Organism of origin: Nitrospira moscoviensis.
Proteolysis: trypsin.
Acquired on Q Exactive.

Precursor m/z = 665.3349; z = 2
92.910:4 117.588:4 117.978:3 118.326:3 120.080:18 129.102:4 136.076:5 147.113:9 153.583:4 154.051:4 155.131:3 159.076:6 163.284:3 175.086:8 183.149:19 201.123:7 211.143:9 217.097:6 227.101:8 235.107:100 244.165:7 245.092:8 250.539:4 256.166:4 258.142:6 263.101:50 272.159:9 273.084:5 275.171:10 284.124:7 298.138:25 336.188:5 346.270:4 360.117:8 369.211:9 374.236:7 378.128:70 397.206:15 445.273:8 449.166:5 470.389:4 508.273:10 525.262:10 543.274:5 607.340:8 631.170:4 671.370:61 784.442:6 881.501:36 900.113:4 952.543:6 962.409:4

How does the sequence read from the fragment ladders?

The precursor sits at m/z 665.3349 with charge 2+, so the neutral mass is 1328.655 Da.

Stepping through the y ions from the C-terminus, beginning from water plus a proton (19.018):
y1 147.113: +128.095 = K
y2 275.171: +128.058 = Q
y3 374.236: +99.065 = V
y4 445.273: +71.037 = A
y6 671.370: +226.097 = a gap that fits E + P (order open)
y7 784.442: +113.072 = L/I
y8 881.501: +97.059 = P
y9 952.543: +71.042 = A
From the final y ion to the full peptide (MH+): 377.12 = a gap (residues unknown)

b-ion series, N-terminus onward, starting at 1.007 (a proton):
b2 263.101: +262.094 = a gap that fits D + F, or M + M (order open)
b3 378.128: +115.027 = D
b4 449.166: +71.038 = A

Combined: <gap 262.094>DAPL<gap 226.097>AVQK. These steps give only the mass of each gap. Each L may be isoleucine.

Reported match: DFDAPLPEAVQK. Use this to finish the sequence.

- DF: calculated 262.095, observed 262.094
- PE: calculated 226.095, observed 226.097
Whole peptide: calculated 1328.661 Da, measured 1328.655.

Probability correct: 0.99
Peak assignments:
ion	m/z
y1	147.113
y2	275.171
y3	374.236
y4	445.273
y6	671.370
y6^2+	336.188
y7	784.442
y8	881.501
y9	952.543
b2	263.101
b3	378.128
b4	449.166
y1-H2O	129.102
y2-NH3	258.142
b2-H2O	245.092
b3-H2O	360.117
a2	235.107
internal PL-CO	183.149
internal PL	211.143
internal PE	227.101
internal DAP	284.124
internal PEA	298.138
internal DAPL	397.206
internal PLPEA	508.273
internal PEAVQ	525.262
internal PLPEAV	607.340
imm F	120.080